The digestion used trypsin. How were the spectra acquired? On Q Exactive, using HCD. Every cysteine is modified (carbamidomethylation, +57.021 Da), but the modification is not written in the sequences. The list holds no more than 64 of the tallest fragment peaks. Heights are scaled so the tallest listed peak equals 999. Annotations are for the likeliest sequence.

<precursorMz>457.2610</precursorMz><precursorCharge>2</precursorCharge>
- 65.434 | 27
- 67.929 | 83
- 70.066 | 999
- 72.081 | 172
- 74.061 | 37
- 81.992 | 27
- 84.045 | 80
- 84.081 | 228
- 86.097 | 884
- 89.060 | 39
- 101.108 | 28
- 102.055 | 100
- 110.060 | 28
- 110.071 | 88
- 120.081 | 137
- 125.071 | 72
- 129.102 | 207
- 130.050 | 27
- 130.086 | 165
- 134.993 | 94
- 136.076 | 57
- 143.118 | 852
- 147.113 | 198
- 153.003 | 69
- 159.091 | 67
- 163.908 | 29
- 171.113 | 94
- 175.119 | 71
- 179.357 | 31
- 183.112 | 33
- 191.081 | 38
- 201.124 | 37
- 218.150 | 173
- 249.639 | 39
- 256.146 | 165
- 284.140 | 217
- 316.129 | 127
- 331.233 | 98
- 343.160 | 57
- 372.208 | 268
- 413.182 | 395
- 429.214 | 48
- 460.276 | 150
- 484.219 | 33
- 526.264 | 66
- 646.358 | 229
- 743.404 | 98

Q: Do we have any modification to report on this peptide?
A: Modifications to report: none.

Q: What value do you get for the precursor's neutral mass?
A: Multiplying (m/z − 1.00728) by 2 gives a neutral mass of 912.507 Da.

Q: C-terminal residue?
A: K = lysine.

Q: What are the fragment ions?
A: 147.113 = y1 +K; 218.150 = y2 +A; 331.233 = y3 +I; 460.276 = y4 +E; 646.358 = y5 +W; 743.404 = y6 +P; 372.208 = y6^2; 171.113 = b2 +GL; 129.102 = y1-H2O; 130.086 = y1-NH3; 201.124 = y2-NH3; 143.118 = a2; 256.146 = int PW-CO; 284.140 = int PW; 316.129 = int WE; 413.182 = int PWE; 429.214 = int WEI; 526.264 = int LPWE; 70.066 = immonium P; 84.045 = immonium E-H2O; 84.081 = immonium K-NH3; 86.097 = immonium L/I; 101.108 = immonium K; 102.055 = immonium E; 159.091 = immonium W

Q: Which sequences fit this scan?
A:
1. GLPWEIAK - very likely

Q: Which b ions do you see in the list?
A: b2.

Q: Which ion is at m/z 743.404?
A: The ion y6 gives the peak at m/z 743.404; it corresponds to the last 6 residues (PWEIAK), charge 1+.

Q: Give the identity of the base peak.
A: m/z 70.066 is labelled immonium P, which refers to the immonium ion of proline.